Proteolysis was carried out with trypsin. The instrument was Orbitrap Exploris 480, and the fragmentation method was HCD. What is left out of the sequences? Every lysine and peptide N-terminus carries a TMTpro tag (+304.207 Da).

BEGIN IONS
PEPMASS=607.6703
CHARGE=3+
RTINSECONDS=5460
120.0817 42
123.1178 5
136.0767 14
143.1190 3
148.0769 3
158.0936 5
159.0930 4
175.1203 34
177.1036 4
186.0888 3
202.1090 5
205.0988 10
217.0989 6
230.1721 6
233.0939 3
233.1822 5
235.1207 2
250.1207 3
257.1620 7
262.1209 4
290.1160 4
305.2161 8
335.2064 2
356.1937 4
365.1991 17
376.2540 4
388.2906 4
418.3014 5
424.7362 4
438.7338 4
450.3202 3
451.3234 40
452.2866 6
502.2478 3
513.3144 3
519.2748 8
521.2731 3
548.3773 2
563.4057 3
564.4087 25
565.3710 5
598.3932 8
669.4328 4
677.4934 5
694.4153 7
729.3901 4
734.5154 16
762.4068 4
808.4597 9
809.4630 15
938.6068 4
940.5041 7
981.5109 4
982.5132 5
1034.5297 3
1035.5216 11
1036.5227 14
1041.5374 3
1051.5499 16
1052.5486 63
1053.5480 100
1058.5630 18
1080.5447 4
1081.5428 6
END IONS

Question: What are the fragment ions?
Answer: 120.0817 = F immonium, 257.1620 = b2++, 305.2161 = cleaved tag, 356.1937 = b4-H2O++, 365.1991 = b4++, 376.2540 = b1, 438.7338 = b5++, 451.3234 = y1, 513.3144 = b2, 598.3932 = y2, 669.4328 = y3, 729.3901 = b4

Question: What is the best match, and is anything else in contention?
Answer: AHTDFFEAFK (confidence 99%)

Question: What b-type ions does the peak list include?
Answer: b1, b2, b4 and b5.

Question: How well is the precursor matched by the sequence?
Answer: That is an error of +7.5 ppm, since the calculated m/z is 607.6657.